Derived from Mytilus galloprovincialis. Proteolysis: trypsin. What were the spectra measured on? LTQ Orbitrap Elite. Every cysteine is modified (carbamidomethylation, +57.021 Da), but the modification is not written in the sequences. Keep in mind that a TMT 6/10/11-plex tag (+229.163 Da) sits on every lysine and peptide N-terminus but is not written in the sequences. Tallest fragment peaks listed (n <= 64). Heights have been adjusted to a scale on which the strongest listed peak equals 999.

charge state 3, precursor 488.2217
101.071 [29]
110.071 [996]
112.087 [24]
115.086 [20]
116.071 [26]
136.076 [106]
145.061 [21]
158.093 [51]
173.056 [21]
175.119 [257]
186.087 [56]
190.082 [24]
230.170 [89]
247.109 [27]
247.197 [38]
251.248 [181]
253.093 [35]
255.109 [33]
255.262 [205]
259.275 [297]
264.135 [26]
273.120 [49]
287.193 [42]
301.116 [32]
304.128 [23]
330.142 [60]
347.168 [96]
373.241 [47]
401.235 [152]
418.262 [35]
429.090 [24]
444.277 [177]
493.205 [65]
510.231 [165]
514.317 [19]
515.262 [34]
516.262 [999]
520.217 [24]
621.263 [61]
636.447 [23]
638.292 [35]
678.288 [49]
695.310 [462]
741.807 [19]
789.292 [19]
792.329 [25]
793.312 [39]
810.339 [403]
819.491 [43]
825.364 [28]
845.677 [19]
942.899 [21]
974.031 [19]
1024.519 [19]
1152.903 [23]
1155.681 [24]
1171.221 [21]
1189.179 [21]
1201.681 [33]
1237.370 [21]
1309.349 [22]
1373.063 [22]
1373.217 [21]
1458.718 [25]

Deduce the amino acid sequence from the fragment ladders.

For the precursor at m/z 488.2217 in charge state 3+, the neutral mass is 1461.643 Da.

Series: y; read from: C-terminus; start: water plus a proton (19.018):
y1 175.119: +156.101 = R
y3 347.168: +172.049 = a gap, perhaps D + G
y4 510.231: +163.063 = Y
y5 638.292: +128.061 = Q
y6 695.310: +57.018 = G
y7 810.339: +115.029 = D
Gap between the last y ion and the whole peptide (MH+): 652.31 = an unassigned stretch

Stepping through the b ions from the N-terminus, beginning from a proton (1.007):
b1 287.193: +286.186 = G with the terminal +229.16
b2 401.235: +114.042 = N
b3 516.262: +115.027 = D
b? 825.364: +309.102 = an unassigned stretch

The complement of y 810.339 lies 137.06 from b 516.262: H

Putting the steps together: GNDHDGQY[172.049 Da]R. This is not a full sequence.

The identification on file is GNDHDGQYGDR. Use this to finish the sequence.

172.049 Da is GD, whose residues add up to 172.048.
Peptide mass: 1461.644 Da (calculated).

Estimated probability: 99%
Fragment annotation: immonium Q (101.071), immonium H (110.071), immonium R-NH3 (112.087), immonium Y (136.076), internal-DG-CO (145.061), y1-NH3 (158.093), internal-DG (173.056), y1 (175.119), internal-GQ (186.087), whole tag (230.170), y4-NH3++ (247.109), internal-DH (253.093), y2-NH3 (273.120), b1 (287.193), internal-DGQ (301.116), y3-NH3 (330.142), y3 (347.168), a2 (373.241), b2 (401.235), y4-NH3 (493.205), y4 (510.231), b3 (516.262), y5-NH3 (621.263), y5 (638.292), y6-NH3 (678.288), y6 (695.310), y7-H2O (792.329), y7-NH3 (793.312), y7 (810.339), b6 (825.364)